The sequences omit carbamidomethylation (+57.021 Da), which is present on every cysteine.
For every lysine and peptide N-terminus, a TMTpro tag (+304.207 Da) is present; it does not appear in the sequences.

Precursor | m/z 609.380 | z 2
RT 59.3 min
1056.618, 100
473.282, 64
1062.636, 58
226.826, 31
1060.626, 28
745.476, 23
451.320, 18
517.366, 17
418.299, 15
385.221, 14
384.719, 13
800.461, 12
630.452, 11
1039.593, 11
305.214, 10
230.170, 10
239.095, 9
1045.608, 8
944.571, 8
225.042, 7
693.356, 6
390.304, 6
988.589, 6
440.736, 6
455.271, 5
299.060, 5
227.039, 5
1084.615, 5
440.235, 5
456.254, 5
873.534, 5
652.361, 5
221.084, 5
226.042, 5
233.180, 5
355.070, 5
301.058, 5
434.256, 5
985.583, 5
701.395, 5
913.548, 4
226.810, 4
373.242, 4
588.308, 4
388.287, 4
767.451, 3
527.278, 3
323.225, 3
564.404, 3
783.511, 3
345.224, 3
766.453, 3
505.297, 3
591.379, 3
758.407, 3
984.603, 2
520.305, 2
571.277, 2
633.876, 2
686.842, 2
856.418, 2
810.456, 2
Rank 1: IVIDQAVR (high, 99%)
Modifications: only the fixed ones
Neutral mass: 1216.745 Da
Order taken from the database: V7-R8
Peak labels: 345.224: y3; 473.282: y4; 588.308: y5; 701.395: y6; 800.461: y7; 418.299: b1; 517.366: b2; 630.452: b3; 745.476: b4; 873.534: b5; 944.571: b6; 455.271: y4-H2O; 456.254: y4-NH3; 571.277: y5-NH3; 390.304: a1; 305.214: intact tag

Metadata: Proteins were digested with trypsin. Source instrument: Orbitrap Fusion Lumos.